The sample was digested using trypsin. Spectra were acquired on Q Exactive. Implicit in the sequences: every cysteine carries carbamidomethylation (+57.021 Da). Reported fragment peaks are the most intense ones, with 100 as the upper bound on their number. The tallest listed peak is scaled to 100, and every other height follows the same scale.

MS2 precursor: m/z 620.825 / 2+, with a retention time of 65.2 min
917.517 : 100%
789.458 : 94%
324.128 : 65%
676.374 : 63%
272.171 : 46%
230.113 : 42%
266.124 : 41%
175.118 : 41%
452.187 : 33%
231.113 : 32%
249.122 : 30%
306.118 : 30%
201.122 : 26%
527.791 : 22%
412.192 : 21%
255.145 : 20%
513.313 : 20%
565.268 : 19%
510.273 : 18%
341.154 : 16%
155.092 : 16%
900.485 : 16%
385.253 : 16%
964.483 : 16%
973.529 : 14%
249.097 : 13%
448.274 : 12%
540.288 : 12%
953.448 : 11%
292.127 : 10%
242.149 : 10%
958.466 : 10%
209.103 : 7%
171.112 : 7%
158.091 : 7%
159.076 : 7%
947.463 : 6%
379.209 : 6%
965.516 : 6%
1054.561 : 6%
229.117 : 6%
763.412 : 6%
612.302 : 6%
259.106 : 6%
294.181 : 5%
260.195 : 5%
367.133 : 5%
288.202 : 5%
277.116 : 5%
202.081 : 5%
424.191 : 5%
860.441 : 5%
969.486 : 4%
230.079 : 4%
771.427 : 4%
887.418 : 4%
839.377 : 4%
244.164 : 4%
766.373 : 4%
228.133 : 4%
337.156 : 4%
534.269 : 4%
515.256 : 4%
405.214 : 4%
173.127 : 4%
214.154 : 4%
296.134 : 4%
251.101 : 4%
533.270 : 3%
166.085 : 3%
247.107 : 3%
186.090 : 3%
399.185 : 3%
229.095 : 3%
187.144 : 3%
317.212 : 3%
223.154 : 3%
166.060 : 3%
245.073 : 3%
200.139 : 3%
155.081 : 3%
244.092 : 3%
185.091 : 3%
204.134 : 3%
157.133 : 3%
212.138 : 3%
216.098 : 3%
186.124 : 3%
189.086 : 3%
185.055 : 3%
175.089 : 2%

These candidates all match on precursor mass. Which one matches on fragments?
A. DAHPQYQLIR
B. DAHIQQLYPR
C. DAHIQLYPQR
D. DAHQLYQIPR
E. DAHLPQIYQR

Chosen: D (DAHQLYQIPR). Looking at matched b and y ions, we get 7 for A, 9 for B, 7 for C, 11 for D and 6 for E.

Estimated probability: 0.99
Explained peaks:
158.091 y1-NH3
159.076 a2
175.118 y1
209.103 int(AH)
214.154 int(QL-CO)
242.149 int(QL)
255.145 y2-NH3
266.124 int(HQ)
272.171 y2
292.127 int(YQ)
296.134 a3
306.118 b3-H2O
324.128 b3
379.209 int(HQL)
385.253 y3
405.214 int(QLY)
424.191 a4
452.187 b4
513.313 y4
527.791 y8++
533.270 int(QLYQ)
565.268 b5
676.374 y5
789.458 y6
900.485 y7-NH3
917.517 y7